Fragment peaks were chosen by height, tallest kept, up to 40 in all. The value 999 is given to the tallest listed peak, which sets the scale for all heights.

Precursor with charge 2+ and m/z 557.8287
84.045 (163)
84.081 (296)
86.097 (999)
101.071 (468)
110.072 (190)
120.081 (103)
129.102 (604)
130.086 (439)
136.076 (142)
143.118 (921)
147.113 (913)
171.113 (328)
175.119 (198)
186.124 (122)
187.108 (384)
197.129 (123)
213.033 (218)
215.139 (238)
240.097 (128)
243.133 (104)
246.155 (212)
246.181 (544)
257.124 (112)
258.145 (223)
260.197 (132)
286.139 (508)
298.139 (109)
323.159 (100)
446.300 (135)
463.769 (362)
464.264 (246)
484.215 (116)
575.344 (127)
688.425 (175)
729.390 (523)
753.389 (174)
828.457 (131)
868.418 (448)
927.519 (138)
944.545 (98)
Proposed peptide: AVQQLEK[+58.0055]IK
Posterior probability: 0.75
Other possibilities: another sequence or form, 0.25
Assignments:
- imm(E-H2O), 84.05
- imm(K-NH3), 84.08
- imm(L/I), 86.10
- imm(Q), 101.07
- y1-H2O, 129.10
- y1-NH3, 130.09
- a2, 143.12
- y1, 147.11
- b2, 171.11
- int(LE-CO), 215.14
- int(LE), 243.13
- int(QQ), 257.12
- y2, 260.20
- y3, 446.30
- y7-H2O++, 463.77
- y7-NH3++, 464.26
- y4, 575.34
- y5, 688.43
- y7-NH3, 927.52
- y7, 944.55

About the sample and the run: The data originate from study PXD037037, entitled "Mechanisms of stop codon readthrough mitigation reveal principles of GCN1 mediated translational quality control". Species listed for the study: Caenorhabditis elegans and Homo sapiens. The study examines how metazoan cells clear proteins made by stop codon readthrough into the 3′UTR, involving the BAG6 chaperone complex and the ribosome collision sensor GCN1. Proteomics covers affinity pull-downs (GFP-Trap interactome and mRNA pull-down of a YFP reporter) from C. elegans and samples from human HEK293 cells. Enzymatic digestion was performed using trypsin. Instrument and fragmentation method: Q Exactive HF, HCD.